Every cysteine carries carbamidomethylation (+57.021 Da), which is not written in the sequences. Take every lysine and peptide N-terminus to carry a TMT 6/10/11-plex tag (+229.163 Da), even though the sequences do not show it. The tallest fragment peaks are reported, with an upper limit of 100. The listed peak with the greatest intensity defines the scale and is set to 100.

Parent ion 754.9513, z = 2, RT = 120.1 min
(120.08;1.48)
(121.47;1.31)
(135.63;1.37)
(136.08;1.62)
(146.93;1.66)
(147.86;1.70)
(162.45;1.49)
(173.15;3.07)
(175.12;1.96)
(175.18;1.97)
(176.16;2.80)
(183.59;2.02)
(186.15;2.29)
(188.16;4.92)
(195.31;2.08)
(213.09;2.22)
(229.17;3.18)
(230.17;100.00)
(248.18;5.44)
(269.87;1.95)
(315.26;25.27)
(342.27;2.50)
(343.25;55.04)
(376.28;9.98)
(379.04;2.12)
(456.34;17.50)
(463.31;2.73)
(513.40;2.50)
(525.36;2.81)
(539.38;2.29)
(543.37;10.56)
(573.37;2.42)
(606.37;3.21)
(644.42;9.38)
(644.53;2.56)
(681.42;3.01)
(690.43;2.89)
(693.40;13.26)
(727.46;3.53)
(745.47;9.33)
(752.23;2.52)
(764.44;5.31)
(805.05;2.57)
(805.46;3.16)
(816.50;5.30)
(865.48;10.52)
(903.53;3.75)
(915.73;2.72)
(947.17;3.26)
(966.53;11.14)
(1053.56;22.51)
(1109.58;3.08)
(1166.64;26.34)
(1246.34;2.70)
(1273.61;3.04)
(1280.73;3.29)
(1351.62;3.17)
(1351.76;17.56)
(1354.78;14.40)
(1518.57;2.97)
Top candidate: IISTTASKTE (near certain, 99%)
Molecular formula: C60[13C]8H119N13[15N]2O22; Error: +1.1 ppm; Bonds covered: 8 of 9; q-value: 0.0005; Source protein: Vesicle-associated membrane protein-associated protein B/C (VAPB, O95292); Protein positions: 140-149; Peptide ends: one end was not made by the enzyme; Order not shown by the fragments: K8-T9
Peak assignments:
606.37 → y3
693.40 → y4
764.44 → y5
865.48 → y6
966.53 → y7
1053.56 → y8
1166.64 → y9
343.25 → b1
456.34 → b2
543.37 → b3
644.42 → b4
745.47 → b5
816.50 → b6
903.53 → b7
681.42 → b9^2+
525.36 → b3-H2O
727.46 → b5-H2O
315.26 → a1
230.17 → whole tag

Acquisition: organism=Homo sapiens. Experimental condition: material: lung tissue; clinical group: never-smoker lung adenocarcinoma without EGFR or ALK alteration; extract: tryptic peptides, high-pH reversed-phase fraction, global proteome; fraction: 12. The protease here was trypsin. Instrument: Q Exactive; fragmentation: HCD.